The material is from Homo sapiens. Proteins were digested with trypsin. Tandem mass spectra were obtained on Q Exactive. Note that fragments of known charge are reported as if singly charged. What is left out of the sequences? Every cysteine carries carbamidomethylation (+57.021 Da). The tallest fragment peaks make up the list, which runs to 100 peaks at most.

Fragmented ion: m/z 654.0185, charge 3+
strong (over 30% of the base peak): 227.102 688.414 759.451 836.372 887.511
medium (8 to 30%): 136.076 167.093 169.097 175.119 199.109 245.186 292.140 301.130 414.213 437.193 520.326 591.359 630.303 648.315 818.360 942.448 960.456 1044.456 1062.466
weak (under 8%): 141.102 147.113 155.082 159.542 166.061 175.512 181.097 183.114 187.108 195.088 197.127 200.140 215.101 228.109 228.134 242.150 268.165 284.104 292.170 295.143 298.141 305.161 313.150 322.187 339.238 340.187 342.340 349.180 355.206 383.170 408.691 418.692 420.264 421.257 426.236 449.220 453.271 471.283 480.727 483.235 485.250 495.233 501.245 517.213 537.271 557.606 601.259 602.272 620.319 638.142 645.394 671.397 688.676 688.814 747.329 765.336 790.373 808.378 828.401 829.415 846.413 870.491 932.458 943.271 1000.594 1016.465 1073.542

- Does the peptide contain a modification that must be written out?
  No modification to report.

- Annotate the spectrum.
  136.08	imm(Y)
141.10	int. AP-CO
169.10	int. AP
175.12	y1+
181.10	int. PT-H2O
199.11	int. PT
200.14	int. NI-CO
228.13	int. NI
242.15	int. IQ
268.17	int. PAV
301.13	b2+
305.16	y2-NH3+
313.15	int. PTN
322.19	y2+
414.21	b3+
421.26	y3+
426.24	int. PTNI
480.73	b8++
483.24	b4-H2O+
485.25	int. HLSF
501.25	b4+
520.33	y4+
537.27	b9++
591.36	y5+
620.32	a5+
630.30	b5-H2O+
648.32	b5+
688.41	y6+
759.45	y7+
828.40	b7-H2O+
846.41	b7+
870.49	y8-NH3+
887.51	y8+
932.46	a8+
942.45	b8-H2O+
960.46	b8+
1000.59	y9+
1073.54	b9+

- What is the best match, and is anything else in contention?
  {"YHLSFPTNIQAPAVVFR": "secure, 99%"}

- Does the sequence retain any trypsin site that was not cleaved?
  None present.

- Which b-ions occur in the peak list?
  b2, b3, b4, b5, b7, b8 and b9.